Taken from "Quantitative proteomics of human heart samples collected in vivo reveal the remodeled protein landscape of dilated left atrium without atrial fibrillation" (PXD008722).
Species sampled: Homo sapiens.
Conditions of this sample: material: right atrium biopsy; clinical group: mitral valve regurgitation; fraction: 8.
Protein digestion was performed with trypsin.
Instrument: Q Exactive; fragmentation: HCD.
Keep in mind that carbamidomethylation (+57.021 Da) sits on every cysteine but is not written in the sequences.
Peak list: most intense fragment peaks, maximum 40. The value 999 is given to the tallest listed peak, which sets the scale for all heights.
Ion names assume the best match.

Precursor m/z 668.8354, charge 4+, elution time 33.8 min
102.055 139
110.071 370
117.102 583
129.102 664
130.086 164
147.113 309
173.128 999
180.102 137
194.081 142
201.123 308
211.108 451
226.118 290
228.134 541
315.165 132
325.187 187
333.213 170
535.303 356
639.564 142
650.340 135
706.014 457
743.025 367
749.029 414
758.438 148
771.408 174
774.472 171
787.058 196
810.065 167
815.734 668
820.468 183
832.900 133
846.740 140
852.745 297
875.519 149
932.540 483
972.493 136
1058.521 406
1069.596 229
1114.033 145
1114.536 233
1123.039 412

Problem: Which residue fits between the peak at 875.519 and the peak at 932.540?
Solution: The gap comes to 57.021. The residue that fits is glycine (G), residue mass 57.021.

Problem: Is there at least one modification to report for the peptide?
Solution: No modification to report.

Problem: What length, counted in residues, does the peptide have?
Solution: A total of 24 residues.

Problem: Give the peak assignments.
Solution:
mz,ion
147.113,y1 +K
333.213,y3 +SV
774.472,y7
875.519,y8 +T
932.540,y9 +G
1069.596,y10 +H
535.303,y10++
771.408,y14++
972.493,y17++ +NCK
1058.521,y19++ +GD
706.014,y19+++
1123.039,y20++ +E
749.029,y20+++
815.734,y22+++ +SI
228.134,b2 +VQ
315.165,b3 +S
129.102,y1-H2O
130.086,y1-NH3
1114.033,y20-H2O++
1114.536,y20-NH3++
211.108,b2-NH3
173.128,int. SI-CO
201.123,int. SI
102.055,immonium E
110.071,immonium H

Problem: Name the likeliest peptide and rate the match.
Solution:
1) VQSIEGDNCKIETEHGTSILQSVK, probability 99%